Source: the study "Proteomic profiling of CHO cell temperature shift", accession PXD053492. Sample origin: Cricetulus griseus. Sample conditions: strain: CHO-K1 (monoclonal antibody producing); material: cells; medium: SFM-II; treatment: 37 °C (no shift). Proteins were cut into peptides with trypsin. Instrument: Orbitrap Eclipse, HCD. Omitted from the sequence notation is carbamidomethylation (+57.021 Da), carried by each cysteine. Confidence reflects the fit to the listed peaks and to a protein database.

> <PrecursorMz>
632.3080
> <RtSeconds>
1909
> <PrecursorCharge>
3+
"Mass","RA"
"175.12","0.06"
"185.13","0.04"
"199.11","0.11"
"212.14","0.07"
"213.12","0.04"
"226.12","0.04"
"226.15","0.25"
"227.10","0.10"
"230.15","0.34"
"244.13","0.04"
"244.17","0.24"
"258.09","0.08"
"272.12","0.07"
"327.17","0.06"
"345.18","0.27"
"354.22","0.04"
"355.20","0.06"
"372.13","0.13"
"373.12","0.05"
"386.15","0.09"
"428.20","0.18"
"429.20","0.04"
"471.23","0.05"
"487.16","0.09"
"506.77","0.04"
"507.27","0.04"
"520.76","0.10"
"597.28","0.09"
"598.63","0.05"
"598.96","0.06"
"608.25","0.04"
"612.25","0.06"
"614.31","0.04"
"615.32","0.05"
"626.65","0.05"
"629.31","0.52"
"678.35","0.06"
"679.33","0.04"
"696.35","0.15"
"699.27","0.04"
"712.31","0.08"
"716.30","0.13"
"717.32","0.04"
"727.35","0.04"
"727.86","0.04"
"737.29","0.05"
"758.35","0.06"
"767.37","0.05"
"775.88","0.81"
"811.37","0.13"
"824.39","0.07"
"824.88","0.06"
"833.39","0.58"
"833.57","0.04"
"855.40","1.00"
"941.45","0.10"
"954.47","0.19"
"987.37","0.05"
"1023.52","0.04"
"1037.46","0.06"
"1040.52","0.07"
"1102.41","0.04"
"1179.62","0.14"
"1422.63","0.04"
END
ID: TKDPCNPKVPEPCQPK
Conf.: 99%
Modified residues: only the fixed ones
Chemical formula: C80H131N23O26S2
Calculated mass: 1893.9077 Da
Backbone bonds with an ion: 10 of 15
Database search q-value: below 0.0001
Precursor neutral mass: 1893.902 Da
Interpreted peaks:
199.11 → internal PE-CO
212.14 → b2-H2O
213.12 → b2-NH3
226.12 → internal QP
226.15 → y2-H2O
227.10 → internal PE
230.15 → b2
244.17 → y2
258.09 → internal PC
327.17 → b3-H2O
345.18 → b3
354.22 → y3-H2O
355.20 → y3-NH3
372.13 → internal PCN
386.15 → internal PCQ
428.20 → y7^2+
471.23 → b8^2+
487.16 → internal DPCN
520.76 → b9^2+
597.28 → internal PCNPK
598.63 → y15^3+
598.96 → y15^3+ M+1
629.31 → y5
696.35 → internal PCNPKV
699.27 → b6-NH3
716.30 → b6
727.35 → y12^2+
758.35 → y6
767.37 → y13-NH3^2+
775.88 → y13^2+
824.39 → y14-H2O^2+
824.88 → y14-NH3^2+
833.39 → y14^2+
855.40 → y7
941.45 → b8
954.47 → y8
1040.52 → b9
1179.62 → y10